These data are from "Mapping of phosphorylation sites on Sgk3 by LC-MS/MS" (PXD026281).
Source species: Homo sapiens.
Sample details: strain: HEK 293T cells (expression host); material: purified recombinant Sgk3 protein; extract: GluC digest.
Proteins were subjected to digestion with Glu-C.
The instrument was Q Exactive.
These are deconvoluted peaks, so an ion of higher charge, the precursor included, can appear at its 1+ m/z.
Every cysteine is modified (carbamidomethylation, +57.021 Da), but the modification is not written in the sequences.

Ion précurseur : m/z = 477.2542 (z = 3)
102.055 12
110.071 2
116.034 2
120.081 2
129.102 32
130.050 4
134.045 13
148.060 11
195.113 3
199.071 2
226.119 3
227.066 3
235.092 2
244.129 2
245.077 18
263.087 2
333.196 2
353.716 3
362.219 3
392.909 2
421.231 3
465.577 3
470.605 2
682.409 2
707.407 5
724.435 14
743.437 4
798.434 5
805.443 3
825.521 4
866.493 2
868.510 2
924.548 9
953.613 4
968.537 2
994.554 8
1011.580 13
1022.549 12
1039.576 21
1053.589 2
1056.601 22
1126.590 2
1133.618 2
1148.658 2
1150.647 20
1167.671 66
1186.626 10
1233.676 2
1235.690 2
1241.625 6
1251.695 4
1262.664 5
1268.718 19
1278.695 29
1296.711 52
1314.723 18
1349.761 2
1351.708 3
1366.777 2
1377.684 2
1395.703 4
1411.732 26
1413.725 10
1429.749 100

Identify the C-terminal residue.
Aspartate, written D.

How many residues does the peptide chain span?
Number of residues: 12.

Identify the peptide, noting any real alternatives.
KDRQNRLGAKED
Estimated probability: 0.99
Runners-up: none found

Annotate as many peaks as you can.
E immonium = 102.055; y1-H2O = 116.034; y1 = 134.045; b2-H2O = 226.119; b2 = 244.129; y2-H2O = 245.077; y2 = 263.087; b6 = 798.434; b8 = 968.537; a9 = 1011.580; b9-NH3 = 1022.549; b9 = 1039.576; b10-NH3 = 1150.647; b10 = 1167.671; y10 = 1186.626; a11 = 1268.718; b11-H2O = 1278.695; b11 = 1296.711; parent = 1429.749

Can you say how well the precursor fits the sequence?
Calc. m/z 477.2551, error -1.8 ppm.

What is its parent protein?
Serine/threonine-protein kinase Sgk3 (SGK3, Q96BR1), residues 398 to 409.